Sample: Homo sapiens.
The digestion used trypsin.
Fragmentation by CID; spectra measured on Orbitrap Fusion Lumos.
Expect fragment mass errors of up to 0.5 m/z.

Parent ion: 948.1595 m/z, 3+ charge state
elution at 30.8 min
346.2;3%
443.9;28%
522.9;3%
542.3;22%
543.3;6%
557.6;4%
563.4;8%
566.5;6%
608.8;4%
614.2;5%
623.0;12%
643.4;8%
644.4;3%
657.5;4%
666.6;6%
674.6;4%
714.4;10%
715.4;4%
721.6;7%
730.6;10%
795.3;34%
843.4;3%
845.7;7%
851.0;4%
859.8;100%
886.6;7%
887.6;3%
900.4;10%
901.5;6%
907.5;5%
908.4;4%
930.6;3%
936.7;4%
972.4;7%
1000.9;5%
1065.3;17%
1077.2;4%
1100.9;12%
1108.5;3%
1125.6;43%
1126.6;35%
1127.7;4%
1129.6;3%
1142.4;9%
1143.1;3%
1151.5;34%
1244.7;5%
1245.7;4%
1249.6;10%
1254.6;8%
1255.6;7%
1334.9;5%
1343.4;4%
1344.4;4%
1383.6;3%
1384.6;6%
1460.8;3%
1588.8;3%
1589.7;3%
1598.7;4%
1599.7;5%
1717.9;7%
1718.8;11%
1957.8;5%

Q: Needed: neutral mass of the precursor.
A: 2841.457 Da, found by subtracting 1.00728 from the m/z and multiplying the difference by 3.

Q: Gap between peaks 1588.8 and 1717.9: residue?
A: For a gap of 129.1, the match is glutamate (E), with residue mass 129.0.

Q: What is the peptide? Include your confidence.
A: (tmt)-SK(tmt)PDASSISQEEPQGEATPVGNR (prob. 99%)

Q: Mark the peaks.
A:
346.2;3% y3
443.9;28% b4++
522.9;3% b6++
542.3;22% y5
543.3;6% y5 isotope
557.6;4% ?
563.4;8% y11++
566.5;6% b7++
608.8;4% ?
614.2;5% ?
623.0;12% b8++
643.4;8% y6
644.4;3% y6 isotope
657.5;4% b2-NH3
666.6;6% b9++
674.6;4% ?
714.4;10% y7
715.4;4% y7 isotope
721.6;7% ?
730.6;10% b10++
795.3;34% b11++
843.4;3% y8
845.7;7% ?
851.0;4% ?
859.8;100% b12++
886.6;7% b4
887.6;3% b4 isotope
900.4;10% y9
901.5;6% y9 isotope
907.5;5% ?
908.4;4% ?
930.6;3% ?
936.7;4% ?
972.4;7% ?
1000.9;5% ?
1065.3;17% b16++
1077.2;4% ?
1100.9;12% b17++
1108.5;3% y11-NH3
1125.6;43% y11
1126.6;35% y11 isotope
1127.7;4% ?
1129.6;3% ?
1142.4;9% b18-H2O++
1143.1;3% ?
1151.5;34% b18++
1244.7;5% b8
1245.7;4% b8 isotope
1249.6;10% b20++
1254.6;8% y12
1255.6;7% y12 isotope
1334.9;5% b22++
1343.4;4% ?
1344.4;4% ?
1383.6;3% y13
1384.6;6% ?
1460.8;3% ?
1588.8;3% b11
1589.7;3% b11 isotope
1598.7;4% y15
1599.7;5% ?
1717.9;7% b12
1718.8;11% ?
1957.8;5% ?

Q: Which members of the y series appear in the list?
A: y3, y5, y6, y7, y8, y9, y11, y12, y13 and y15.